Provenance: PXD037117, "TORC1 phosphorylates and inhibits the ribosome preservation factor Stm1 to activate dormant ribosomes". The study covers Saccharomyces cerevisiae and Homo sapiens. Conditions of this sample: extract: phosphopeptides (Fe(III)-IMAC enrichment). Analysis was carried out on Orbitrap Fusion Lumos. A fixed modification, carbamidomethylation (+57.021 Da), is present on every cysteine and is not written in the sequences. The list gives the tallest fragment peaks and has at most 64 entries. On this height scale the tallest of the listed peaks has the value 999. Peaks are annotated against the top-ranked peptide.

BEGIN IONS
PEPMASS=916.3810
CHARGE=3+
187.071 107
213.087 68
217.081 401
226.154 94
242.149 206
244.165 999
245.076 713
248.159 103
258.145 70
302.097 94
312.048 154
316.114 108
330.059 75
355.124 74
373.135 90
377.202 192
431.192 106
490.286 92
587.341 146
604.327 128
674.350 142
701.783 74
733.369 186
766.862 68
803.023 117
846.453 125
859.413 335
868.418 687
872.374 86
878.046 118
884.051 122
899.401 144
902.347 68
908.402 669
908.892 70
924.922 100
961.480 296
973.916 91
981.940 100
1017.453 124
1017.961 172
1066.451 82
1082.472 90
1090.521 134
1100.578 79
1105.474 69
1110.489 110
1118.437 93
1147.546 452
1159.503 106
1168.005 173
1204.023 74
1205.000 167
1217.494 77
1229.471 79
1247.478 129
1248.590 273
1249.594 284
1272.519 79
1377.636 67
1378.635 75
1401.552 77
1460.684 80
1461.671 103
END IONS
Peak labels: y3 (377.20), y4 (490.29), y5 (604.33), y6 (733.37), y7 (846.45), y8 (961.48), y9 (1090.52), y10 (1147.55), y11 (1248.59), y12 (1377.64), b2 (242.15), b9 (1118.44), y2-H2O (258.15), b11-H3PO4 (1272.52), b12-H3PO4 (1401.55), b16-H3PO4++ (902.35), int(DDA) (302.10), y11 13C (1249.59), y12 13C (1378.64)
Top candidate: IQKNECDDDAT[+79.9663]ETGEDLENLTEK
Posterior probability: 0.99
Modified residues: phosphorylation on T11
Molecular formula: C106H172N29O52PS
Calculated monoisotopic mass: 2746.1164 Da
Share of listed intensity explained: 28%
Cleavages seen: 12 of 22
Precursor neutral mass: 2746.121 Da